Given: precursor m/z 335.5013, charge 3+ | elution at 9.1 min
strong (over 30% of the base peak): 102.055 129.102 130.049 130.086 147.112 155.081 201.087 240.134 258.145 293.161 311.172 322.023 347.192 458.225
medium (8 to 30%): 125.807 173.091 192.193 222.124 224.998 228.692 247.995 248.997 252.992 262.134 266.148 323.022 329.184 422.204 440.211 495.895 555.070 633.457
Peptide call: EKAEAEAEK (confident)
Mods: none
Monoisotopic mass: 1003.4822 Da
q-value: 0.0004
Precursor neutral mass: 1003.482 Da
Interpreted peaks: 147.11 -> y1; 347.19 -> y3; 258.15 -> b2; 329.18 -> b3; 458.23 -> b4; 129.10 -> y1-H2O; 130.09 -> y1-NH3; 240.13 -> b2-H2O; 311.17 -> b3-H2O; 440.21 -> b4-H2O; 102.06 -> a1; 173.09 -> AE-CO internal; 201.09 -> AE internal

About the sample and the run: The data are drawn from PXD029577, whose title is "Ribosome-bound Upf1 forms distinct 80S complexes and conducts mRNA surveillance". The sample material stems from Saccharomyces cerevisiae. Recorded for this sample: method: Orbitrap Fusion Lumos, C-terminal FLAG tag dataset. The protease used was trypsin.